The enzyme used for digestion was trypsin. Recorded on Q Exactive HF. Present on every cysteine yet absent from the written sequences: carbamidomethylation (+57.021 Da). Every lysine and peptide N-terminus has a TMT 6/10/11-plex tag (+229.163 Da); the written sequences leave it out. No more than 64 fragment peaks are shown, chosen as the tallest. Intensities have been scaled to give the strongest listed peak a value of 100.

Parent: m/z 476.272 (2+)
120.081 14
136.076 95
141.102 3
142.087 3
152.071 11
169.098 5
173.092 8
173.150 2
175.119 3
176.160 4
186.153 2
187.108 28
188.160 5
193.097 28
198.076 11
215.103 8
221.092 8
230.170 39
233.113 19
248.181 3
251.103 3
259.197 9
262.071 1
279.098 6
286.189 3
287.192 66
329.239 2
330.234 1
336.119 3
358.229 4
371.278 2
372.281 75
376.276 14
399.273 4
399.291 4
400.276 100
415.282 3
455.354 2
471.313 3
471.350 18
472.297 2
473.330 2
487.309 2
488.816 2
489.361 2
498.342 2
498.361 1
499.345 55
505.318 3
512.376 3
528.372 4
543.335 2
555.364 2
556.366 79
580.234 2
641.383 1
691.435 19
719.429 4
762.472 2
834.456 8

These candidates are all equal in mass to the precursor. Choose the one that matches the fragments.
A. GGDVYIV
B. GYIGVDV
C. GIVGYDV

The peptide is GIVGYDV (C). b and y ions that find a matching peak: 2 for A, 4 for B and 7 for C.

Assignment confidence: 0.99
Fragment ions: 136.076 imm. Y; 193.097 internal GY-CO; 215.103 y2-H2O; 221.092 internal GY; 230.170 cleaved tag; 233.113 y2; 251.103 internal YD-CO; 259.197 a1; 279.098 internal YD; 287.192 b1; 336.119 internal GYD; 372.281 a2; 400.276 b2; 471.350 a3; 499.345 b3; 528.372 a4; 556.366 b4; 691.435 a5; 719.429 b5; 834.456 b6